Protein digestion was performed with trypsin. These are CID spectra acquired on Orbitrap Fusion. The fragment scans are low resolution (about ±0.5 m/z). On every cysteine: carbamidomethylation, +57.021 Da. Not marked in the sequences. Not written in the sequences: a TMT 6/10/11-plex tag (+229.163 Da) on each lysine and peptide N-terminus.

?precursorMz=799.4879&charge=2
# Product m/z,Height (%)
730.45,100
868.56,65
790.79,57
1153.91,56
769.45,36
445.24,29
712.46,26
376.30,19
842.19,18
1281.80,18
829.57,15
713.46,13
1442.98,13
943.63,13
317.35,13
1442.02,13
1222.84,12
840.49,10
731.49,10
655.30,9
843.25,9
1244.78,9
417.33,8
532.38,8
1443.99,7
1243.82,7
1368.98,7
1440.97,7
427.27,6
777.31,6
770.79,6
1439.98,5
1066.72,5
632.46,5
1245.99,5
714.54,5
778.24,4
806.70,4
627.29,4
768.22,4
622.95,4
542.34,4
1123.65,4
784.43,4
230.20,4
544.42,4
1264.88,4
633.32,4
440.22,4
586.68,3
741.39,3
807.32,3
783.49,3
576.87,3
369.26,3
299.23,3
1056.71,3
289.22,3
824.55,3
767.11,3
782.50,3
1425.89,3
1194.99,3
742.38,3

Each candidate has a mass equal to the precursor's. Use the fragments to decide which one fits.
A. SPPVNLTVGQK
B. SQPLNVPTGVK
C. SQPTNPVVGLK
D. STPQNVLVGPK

Best fit: B

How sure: almost certain
Identified fragments:
a1: 289.22
b1: 317.35
y1: 376.30
a2: 417.33
b2-H2O: 427.27
b2: 445.24
y3: 532.38
b3: 542.34
y10-H2O(2+): 632.46
b4: 655.30
y5-H2O: 712.46
y5: 730.45
y5 13C: 731.49
b5: 769.45
precursor-H2O(2+): 790.79
y6: 829.57
a6: 840.49
b6: 868.56
y7: 943.63
y8: 1056.71
b8: 1066.72
b9: 1123.65
y9: 1153.91
b10: 1222.84
y10: 1281.80